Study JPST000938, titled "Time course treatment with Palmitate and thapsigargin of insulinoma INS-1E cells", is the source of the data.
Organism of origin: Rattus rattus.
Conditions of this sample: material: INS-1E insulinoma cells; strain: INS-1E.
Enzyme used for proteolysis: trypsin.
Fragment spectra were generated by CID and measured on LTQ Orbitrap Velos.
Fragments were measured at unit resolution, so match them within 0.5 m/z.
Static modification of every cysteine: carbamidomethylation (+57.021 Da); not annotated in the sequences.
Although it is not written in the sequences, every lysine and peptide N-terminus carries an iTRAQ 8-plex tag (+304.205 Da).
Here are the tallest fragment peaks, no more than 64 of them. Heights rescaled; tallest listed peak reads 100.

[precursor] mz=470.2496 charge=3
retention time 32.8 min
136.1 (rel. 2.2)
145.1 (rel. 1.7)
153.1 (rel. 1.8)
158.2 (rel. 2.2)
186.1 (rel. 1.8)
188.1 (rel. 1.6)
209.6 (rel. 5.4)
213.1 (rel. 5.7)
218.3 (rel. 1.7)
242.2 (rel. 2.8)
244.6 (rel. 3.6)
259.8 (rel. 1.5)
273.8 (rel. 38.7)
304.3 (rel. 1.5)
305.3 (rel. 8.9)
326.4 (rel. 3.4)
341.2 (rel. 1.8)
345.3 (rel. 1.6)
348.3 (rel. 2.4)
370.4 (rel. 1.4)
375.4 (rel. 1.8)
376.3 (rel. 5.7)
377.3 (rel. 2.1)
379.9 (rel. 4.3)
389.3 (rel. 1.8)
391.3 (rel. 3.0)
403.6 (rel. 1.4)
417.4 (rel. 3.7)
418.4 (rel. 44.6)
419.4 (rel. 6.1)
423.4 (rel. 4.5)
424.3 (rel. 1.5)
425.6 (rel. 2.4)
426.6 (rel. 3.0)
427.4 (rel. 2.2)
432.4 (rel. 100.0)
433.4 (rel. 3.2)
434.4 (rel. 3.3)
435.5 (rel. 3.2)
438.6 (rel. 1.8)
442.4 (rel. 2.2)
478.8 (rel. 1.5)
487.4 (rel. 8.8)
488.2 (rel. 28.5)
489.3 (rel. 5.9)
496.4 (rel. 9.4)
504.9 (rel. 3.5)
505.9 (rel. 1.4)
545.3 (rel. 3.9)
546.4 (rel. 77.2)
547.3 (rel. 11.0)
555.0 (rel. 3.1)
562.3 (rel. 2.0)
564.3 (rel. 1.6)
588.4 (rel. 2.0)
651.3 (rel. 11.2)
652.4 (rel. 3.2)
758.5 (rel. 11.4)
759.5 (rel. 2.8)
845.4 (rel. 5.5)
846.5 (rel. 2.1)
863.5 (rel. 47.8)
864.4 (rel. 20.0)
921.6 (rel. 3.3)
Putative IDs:
  IQPDYPSER: secure
Calculated mass: 1407.7301 Da | Precursor error: -2.2 ppm | Share of listed intensity explained: 81% | Source protein: Sin3A associated protein 130 (Sap130, A0ABK0MAF5) | Location: 433-441 | Observed mass: 1407.727 Da
Assignments: {"432.4": "y7^2", "546.4": "b2", "863.5": "y7", "418.4": "b1", "273.8": "b2^2", "488.2": "y4", "864.4": "y7 M+1", "758.5": "b4", "651.3": "y5", "547.3": "b2 M+1", "496.4": "y8^2", "487.4": "y8-H2O^2", "419.4": "b1 M+1", "489.3": "y4 M+1", "845.4": "y7-H2O", "379.9": "b4^2", "326.4": "y5^2", "921.6": "b5", "652.4": "y5 M+1", "391.3": "y3", "759.5": "b4 M+1", "158.2": "y1-NH3", "136.1": "imm(Y)", "846.5": "y7-H2O M+1"}